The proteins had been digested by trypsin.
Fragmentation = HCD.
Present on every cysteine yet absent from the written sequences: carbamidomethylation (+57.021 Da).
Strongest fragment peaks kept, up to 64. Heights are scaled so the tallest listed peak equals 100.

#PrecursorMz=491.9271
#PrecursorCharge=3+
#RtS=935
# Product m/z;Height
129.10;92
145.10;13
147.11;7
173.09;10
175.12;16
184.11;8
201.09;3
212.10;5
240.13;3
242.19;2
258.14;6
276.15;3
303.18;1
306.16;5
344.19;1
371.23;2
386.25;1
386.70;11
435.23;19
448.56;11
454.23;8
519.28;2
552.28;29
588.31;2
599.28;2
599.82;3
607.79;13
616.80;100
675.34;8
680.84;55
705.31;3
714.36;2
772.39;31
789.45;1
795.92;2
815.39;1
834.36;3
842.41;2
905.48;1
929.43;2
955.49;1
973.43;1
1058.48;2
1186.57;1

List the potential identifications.
LKELREGTENER
Confidence in the match: secure
Competing matches: none

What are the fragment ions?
{"y1": 175.12, "internal KE-18": 240.13, "b2": 242.19, "internal KE": 258.14, "b3": 371.23, "y11^3+": 454.23, "y9^2+": 552.28, "y10-18^2+": 607.79, "y10^2+": 616.80, "y11^2+": 680.84, "y6": 705.31, "y7": 834.36, "y8-17": 973.43}